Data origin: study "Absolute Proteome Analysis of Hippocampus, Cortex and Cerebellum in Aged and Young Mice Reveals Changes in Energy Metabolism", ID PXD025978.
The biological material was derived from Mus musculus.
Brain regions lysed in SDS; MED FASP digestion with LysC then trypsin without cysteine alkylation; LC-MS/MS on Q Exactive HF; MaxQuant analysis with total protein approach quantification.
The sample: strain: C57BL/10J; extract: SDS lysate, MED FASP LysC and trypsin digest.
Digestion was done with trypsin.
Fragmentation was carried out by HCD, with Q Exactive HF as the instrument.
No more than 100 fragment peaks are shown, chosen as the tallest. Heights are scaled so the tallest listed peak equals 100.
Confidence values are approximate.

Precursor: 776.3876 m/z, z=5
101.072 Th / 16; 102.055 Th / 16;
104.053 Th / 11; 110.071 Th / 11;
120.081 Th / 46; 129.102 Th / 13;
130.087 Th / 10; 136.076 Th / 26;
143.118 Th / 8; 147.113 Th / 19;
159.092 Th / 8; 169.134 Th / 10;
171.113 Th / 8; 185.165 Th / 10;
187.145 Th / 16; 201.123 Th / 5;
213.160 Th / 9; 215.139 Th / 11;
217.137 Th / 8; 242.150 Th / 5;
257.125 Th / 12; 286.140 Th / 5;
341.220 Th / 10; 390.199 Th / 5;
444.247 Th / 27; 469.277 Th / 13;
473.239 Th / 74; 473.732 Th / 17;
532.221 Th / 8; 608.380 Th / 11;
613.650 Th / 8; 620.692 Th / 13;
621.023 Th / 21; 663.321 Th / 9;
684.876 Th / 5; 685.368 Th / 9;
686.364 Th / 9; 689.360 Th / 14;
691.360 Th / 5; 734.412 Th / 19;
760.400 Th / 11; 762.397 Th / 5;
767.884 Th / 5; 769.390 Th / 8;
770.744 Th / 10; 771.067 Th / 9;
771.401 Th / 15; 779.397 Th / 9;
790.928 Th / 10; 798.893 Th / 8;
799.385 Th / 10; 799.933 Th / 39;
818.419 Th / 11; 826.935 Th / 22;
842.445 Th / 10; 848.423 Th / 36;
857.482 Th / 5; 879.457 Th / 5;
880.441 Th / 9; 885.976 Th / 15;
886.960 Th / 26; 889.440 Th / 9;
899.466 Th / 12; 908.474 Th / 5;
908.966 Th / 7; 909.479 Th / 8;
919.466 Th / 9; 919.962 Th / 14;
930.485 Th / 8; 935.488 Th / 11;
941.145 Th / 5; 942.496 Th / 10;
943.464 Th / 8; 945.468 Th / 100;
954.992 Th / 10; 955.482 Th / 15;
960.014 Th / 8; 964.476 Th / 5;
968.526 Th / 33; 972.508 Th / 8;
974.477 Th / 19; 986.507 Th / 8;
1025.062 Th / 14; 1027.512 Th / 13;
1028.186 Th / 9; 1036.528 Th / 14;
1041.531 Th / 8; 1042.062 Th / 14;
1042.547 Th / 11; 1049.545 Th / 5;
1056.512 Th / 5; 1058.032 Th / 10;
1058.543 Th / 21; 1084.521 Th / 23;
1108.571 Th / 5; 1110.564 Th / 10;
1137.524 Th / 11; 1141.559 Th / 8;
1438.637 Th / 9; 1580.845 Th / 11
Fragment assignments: 147.113 (y1 +K), 390.199 (y3 +NE), 689.360 (y5 +WI), 760.400 (y6 +A), 889.440 (y7 +E), 242.150 (b2 +QL), 826.935 (b15++), 908.474 (b16++ +Y), 972.508 (b17++ +Q), 1036.528 (b18++ +Q), 691.360 (b18+++), 129.102 (y1-H2O), 130.087 (y1-NH3), 818.419 (b15-NH3++), 899.466 (b16-H2O++), 1027.512 (b18-H2O++), 101.072 (a1), 102.055 (imm E), 120.081 (imm F), 136.076 (imm Y), 159.092 (imm W)
Peptide matches:
* QLAAARGQRLEESLEYQQFVANVEEEEAWINEK	90%
Mass error: +2.5 ppm
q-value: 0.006
Source protein: Spectrin alpha chain, non-erythrocytic 1 (Sptan1, P16546)
Position in protein: 1857-1889
Observed mass: 3876.902 Da
Residues the ladder does not order: Q1-L2, A3-E15, F19-E26, W29-I30, N31-E32